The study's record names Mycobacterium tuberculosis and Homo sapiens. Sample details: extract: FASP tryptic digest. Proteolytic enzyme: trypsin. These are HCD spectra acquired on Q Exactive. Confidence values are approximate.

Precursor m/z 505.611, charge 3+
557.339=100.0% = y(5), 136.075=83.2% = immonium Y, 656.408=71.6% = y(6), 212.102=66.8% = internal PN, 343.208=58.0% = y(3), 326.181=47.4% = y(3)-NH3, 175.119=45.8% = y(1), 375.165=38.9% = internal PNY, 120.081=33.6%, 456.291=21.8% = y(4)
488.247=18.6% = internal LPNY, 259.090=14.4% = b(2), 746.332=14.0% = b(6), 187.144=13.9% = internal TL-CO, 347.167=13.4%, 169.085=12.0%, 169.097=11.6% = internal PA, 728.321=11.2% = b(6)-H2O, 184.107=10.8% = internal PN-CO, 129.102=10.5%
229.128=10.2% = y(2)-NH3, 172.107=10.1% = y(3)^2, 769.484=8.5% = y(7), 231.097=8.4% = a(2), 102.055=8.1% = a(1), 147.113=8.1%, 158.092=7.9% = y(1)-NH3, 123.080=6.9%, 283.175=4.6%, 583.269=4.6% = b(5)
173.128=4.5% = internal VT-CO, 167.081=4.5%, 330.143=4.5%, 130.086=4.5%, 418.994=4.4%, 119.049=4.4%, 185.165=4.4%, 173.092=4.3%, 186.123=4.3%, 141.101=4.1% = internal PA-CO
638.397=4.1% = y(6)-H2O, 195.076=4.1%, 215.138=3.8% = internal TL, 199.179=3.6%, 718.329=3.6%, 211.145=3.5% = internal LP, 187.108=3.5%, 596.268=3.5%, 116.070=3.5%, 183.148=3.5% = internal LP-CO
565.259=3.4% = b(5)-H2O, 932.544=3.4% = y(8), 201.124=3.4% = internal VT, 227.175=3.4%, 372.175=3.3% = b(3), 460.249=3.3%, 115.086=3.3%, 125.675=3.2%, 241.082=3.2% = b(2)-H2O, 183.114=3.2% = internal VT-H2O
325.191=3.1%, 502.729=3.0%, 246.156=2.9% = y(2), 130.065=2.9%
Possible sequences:
- EELPNYLVTLPAR [99%]
Modified residues: none; Elemental formula: C69H111N17O21; Backbone bonds with an ion: 10 of 12; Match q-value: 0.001; Protein match: Alpha-2-macroglobulin-like protein 1 (A2ML1, A8K2U0); Residues: 18-30; Protein's organism: Homo sapiens; Specificity: one end was not made by the enzyme